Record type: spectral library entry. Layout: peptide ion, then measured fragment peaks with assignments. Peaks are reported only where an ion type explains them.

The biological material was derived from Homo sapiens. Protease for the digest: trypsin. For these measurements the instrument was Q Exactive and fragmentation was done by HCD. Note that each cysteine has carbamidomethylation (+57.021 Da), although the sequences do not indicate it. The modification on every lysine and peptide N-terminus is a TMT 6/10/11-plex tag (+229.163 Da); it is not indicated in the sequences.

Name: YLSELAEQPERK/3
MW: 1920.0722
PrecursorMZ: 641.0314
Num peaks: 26
136.076 13 imm Y
230.170 100 tag ion
266.692 14 y2(2+)
365.238 14 a1
371.226 9 y4-NH3(2+)
376.275 32 y1
379.739 9 y4(2+)
393.233 28 b1
434.762 8 y5-H2O(2+)
435.257 9 y5-NH3(2+)
443.768 35 y5(2+)
506.317 14 b2
593.350 10 b3
600.353 11 y8(2+)
644.394 8 y3-NH3
708.389 13 y10(2+)
722.392 53 b4
741.445 38 y4-NH3
758.472 17 y4
764.929 18 y11(2+)
835.476 30 b5
906.514 29 b6
1035.558 25 b7
1086.607 12 y7
1163.616 8 b8
1415.772 8 y10
Estimated confidence: 99%